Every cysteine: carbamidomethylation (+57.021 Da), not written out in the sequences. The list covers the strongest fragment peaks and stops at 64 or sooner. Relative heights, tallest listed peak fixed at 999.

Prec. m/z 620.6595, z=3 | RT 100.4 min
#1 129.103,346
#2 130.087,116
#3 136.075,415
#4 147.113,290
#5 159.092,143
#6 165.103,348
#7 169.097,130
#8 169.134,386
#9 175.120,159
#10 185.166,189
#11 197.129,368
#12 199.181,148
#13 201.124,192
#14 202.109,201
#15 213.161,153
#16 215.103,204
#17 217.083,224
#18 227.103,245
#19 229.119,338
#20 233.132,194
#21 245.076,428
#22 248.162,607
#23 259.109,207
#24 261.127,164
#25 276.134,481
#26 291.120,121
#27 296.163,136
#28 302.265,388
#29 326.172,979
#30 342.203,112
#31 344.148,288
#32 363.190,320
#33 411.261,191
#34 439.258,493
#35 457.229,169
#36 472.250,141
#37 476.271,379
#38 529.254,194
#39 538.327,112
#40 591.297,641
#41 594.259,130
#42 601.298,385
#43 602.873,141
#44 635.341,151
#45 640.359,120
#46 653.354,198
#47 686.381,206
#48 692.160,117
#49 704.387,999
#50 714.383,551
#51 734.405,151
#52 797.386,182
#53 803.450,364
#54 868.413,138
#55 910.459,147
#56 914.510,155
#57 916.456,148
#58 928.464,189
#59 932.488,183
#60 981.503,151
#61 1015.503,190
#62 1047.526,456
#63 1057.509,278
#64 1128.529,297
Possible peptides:
#1 FQPVEIVDEVIDLDTK (very high, 99%)
Modifications: none; Molecular formula: C84H134N18O29; Share of listed intensity explained: 55%; Bonds covered: 13 of 15; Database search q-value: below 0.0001; Source protein: serine--tRNA ligase (Esi_0243_0011, D7FT02); Protein positions: 23-38; Species: Ectocarpus siliculosus; Measured neutral mass: 1858.957 Da
Marked peaks:
y6	704.387
internal PVE	326.172
y5	591.297
y2	248.162
b6	714.383
internal PVEI	439.258
b2	276.134
y9	1047.526
b5	601.298
y4	476.271
y7	803.450
y1-H2O	129.103
y3	363.190
y1	147.113
internal VDE	344.148
b9	1057.509
b2-NH3	259.109
y6-H2O	686.381
internal PVEIVD	653.354
b8	928.464
y8	932.488
internal EIVD	457.229
b8-H2O	910.459
b4	472.250
y1-NH3	130.087
internal VEI	342.203
internal PVEIV	538.327

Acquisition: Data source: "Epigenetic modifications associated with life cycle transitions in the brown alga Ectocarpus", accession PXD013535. Sample: Ectocarpus siliculosus. Sample conditions: strain: Ec32; material: histones from isolated nuclei; extract: acid-extracted histones, SDS-PAGE gel band, protease digest. Peptides were generated by digestion with trypsin. MS instrument: Q Exactive HF-X | fragmentation: HCD.